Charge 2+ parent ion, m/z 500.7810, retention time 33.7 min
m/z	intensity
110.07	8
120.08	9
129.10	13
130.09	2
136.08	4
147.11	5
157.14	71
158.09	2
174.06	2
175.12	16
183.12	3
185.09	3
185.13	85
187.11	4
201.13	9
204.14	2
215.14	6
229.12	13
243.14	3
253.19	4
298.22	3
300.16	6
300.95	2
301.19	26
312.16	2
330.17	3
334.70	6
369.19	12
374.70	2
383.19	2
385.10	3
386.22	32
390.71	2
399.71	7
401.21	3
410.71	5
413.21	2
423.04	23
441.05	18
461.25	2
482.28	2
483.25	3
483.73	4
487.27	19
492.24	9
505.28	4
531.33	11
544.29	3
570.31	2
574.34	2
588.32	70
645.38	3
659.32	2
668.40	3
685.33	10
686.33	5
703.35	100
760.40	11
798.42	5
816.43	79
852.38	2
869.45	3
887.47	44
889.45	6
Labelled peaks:
175.12 y1 +R
386.22 y3 +PN
487.27 y4 +T
588.32 y5 +T
703.35 y6 +D
816.43 y7 +I
887.47 y8 +A
185.13 b2 +IA
298.22 b3 +I
158.09 y1-NH3
369.19 y3-NH3
570.31 y5-H2O
685.33 y6-H2O
798.42 y7-H2O
399.71 y7-H2O 2+
869.45 y8-H2O
157.14 a2
201.13 ID-CO internal
229.12 ID internal
300.16 AID internal
312.16 IDT-H2O internal
330.17 IDT internal
401.21 AIDT internal
Call: IAIDTTPNR
Posterior probability: 99%
Cleavages seen: 7 of 8; Measured neutral mass: 999.547 Da
Likely interfering peptide: IEDALNATR/2 at m/z 501.77, with b2 243.14, y4 461.25, y5 574.34, y6 645.38, y7 760.40, y8 889.45

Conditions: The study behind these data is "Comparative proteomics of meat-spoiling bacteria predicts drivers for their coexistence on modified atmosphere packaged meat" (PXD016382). Conditions of this sample: material: bacterial cells; medium: meat simulation medium; time: exponential growth phase. Proteolysis was carried out with trypsin. MS instrument: Q Exactive HF-X | fragmentation: HCD.